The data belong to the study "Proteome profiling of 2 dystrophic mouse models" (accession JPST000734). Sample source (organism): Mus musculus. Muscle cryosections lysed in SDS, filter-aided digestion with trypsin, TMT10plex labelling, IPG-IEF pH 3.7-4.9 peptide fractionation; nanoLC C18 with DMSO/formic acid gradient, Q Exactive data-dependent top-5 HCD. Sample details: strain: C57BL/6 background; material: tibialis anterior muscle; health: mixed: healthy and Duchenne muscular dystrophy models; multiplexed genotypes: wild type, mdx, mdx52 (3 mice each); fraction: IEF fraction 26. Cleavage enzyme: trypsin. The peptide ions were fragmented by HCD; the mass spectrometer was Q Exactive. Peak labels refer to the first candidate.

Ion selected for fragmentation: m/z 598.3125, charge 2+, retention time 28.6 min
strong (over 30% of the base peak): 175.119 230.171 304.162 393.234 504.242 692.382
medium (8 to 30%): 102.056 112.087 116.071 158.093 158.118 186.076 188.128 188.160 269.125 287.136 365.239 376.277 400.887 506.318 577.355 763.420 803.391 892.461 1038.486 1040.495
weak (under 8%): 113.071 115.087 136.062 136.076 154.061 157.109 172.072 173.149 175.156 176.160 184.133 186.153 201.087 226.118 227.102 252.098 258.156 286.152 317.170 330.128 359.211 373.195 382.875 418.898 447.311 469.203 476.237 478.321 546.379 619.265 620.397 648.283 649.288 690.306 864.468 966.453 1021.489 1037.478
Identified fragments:
m/z 304.162: y2
m/z 230.171: tag ion
m/z 175.119: y1
m/z 692.382: b4
m/z 504.242: y4
m/z 393.234: b1
m/z 763.420: b5
m/z 506.318: b2
m/z 892.461: b6
m/z 365.239: a1
m/z 158.093: y1-NH3
m/z 577.355: b3
m/z 287.136: y2-NH3
m/z 102.056: Imm-E
m/z 803.391: y7
m/z 112.087: Imm-R-NH3
m/z 864.468: a6
m/z 690.306: y6
m/z 136.076: Imm-Y
m/z 286.152: y2-H2O
m/z 201.087: int. AE
m/z 157.109: y1-H2O
m/z 478.321: a2
m/z 619.265: y5
m/z 330.128: int. AEE
Possible sequences:
- [TMT6plex]-YLADAEER, probability 0.99
Modified residues: a TMT 6/10/11-plex tag on the N-terminus
Molecular formula: C49[13C]4H83N12[15N]O18
Theoretical neutral mass: 1194.6084 Da
Error: +1.7 ppm
Intensity explained: 73%
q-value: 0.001
From protein: OTU domain-containing protein 7B (Otud7b, B2RUR8)
Location: 632-639